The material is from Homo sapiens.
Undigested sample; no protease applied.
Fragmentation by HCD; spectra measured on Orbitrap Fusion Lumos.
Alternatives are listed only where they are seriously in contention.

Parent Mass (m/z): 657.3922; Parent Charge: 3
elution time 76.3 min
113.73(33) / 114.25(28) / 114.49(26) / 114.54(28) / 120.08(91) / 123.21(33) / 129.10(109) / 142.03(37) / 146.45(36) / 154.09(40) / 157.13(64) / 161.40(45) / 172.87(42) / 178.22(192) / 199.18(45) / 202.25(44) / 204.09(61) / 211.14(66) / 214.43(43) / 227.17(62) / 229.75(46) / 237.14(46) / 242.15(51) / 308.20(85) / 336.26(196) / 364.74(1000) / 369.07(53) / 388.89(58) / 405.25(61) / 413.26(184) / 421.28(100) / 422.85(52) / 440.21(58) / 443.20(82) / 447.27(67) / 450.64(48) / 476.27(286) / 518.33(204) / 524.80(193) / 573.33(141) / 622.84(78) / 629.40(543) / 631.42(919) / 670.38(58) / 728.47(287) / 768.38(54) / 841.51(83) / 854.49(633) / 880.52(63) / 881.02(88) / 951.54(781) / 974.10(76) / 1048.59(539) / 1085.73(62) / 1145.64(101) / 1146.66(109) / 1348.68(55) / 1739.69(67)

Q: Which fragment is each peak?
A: b6 (631.42), y10 (951.54), y9 (854.49), y11 (1048.59), b7 (728.47), y10 2+ (476.27), b5 (518.33), y11 2+ (524.80), y12 2+ (573.33), y12 (1145.64), PPLL internal (421.28), y18 2+ iso1 (881.02), b3 (308.20), b2 (211.14), y18 2+ (880.52), LL internal (227.17), b4 (405.25), y14 2+ (670.38), LL-CO internal (199.18)

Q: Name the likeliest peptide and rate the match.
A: LPPPLLPPPPPPANARLAAA
Certainty: 98%

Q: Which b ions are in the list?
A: b2, b3, b4, b5, b6 and b7.

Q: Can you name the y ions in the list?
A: y9, y10, y11, y12, y14 and y18.